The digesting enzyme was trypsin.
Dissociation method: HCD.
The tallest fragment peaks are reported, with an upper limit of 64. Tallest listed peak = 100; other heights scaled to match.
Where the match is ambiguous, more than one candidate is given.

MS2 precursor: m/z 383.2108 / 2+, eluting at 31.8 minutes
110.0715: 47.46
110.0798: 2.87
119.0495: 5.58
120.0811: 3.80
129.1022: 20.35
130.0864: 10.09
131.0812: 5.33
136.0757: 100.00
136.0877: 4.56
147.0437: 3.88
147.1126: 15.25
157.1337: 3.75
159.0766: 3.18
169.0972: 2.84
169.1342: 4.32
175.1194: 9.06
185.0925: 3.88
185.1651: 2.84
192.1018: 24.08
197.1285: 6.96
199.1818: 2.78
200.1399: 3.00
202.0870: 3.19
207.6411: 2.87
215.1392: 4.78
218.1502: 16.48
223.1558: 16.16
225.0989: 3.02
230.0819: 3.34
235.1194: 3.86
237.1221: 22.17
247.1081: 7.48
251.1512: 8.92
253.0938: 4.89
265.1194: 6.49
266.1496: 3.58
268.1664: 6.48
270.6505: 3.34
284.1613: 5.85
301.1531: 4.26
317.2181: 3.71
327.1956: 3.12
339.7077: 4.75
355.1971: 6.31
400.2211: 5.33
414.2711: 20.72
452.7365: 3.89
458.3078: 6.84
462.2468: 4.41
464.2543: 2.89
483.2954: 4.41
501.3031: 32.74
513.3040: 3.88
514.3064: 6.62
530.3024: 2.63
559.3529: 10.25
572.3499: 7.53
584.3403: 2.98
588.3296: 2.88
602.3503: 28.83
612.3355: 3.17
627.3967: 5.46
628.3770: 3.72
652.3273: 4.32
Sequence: YTSPVAK (0.99)
Modifications: none
Calculated mass: 764.4069 Da
Intensity explained: 56%
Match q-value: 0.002
Precursor neutral mass: 764.407 Da
Explained peaks:
- y1-H2O, 129.1022
- y1-NH3, 130.0864
- imm Y, 136.0757
- y1, 147.1126
- int. PV-CO, 169.1342
- int. SP, 185.0925
- int. PV, 197.1285
- y2-H2O, 200.1399
- y4++, 207.6411
- y2, 218.1502
- a2, 237.1221
- b2-H2O, 247.1081
- b2, 265.1194
- int. SPV-H2O, 266.1496
- int. PVA, 268.1664
- int. SPV, 284.1613
- y3, 317.2181
- int. SPVA, 355.1971
- y4, 414.2711
- y5-H2O, 483.2954
- y5, 501.3031
- y6-H2O, 584.3403
- y6, 602.3503